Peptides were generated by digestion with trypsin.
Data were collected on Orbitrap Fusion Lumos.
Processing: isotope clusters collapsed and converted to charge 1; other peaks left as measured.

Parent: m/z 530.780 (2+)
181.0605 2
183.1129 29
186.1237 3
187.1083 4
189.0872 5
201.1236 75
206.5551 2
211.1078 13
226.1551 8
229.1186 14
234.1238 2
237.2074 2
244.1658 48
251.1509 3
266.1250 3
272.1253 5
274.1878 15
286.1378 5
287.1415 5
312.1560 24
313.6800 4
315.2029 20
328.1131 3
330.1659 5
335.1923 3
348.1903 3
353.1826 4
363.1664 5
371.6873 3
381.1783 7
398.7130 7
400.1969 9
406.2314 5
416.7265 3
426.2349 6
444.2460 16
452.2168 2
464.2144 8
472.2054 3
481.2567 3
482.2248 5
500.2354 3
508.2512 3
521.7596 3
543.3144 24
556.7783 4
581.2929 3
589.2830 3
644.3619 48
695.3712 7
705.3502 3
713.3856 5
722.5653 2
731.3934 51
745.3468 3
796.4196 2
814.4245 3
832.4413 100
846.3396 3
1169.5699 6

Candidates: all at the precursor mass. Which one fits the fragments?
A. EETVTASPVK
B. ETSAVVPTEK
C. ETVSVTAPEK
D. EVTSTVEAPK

D, namely EVTSTVEAPK. Match counts for b and y ions: 1 for A, 0 for B, 4 for C and 10 for D.

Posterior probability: 0.99
Fragment matches:
189.0872	internal TS
201.1236	a2
211.1078	b2-H2O
226.1551	y2-H2O
229.1186	b2
244.1658	y2
312.1560	b3-H2O
313.6800	y6-H2O(2+)
315.2029	y3
330.1659	b3
416.7265	y8(2+)
426.2349	y4-H2O
444.2460	y4
500.2354	b5-H2O
543.3144	y5
644.3619	y6
713.3856	y7-H2O
731.3934	y7
814.4245	y8-H2O
832.4413	y8